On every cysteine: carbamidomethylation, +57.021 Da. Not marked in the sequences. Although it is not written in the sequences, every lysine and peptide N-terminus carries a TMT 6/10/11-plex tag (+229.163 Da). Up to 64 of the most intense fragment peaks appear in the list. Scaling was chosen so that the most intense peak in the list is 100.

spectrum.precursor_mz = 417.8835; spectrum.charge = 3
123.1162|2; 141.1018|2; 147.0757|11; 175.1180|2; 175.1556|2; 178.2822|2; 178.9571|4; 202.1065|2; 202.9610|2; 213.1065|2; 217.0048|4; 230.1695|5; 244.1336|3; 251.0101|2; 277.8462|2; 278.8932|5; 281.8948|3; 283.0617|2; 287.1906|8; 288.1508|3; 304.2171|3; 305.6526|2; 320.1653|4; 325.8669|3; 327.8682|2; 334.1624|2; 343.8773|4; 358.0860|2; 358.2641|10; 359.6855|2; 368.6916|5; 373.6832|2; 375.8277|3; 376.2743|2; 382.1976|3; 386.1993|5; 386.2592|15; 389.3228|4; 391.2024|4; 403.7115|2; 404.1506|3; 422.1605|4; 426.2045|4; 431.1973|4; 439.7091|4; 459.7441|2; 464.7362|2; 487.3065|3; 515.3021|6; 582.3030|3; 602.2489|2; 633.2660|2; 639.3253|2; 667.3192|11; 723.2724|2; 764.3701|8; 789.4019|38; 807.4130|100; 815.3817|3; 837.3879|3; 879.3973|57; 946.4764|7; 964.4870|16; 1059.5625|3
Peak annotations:
ion	m/z
y1	147.0757
whole tag	230.1695
b1	287.1906
a2	358.2641
b2	386.2592
a5	639.3253
b5	667.3192
b6	764.3701
b7	879.3973
Possible peptides: {"GVEAGPDLLQ and an aluminium ion in place of three protons (+23.958 Da), position not fixed by the fragments": "90%"}

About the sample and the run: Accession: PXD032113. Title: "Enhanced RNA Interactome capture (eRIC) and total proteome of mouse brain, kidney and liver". The sample was taken from Mus musculus. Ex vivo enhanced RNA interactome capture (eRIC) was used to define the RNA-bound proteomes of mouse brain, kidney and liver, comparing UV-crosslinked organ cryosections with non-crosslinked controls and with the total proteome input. The sample: strain: C57BL/6J; genotype: wild type. The sample was digested using trypsin. Instrument of acquisition: Orbitrap Fusion Lumos.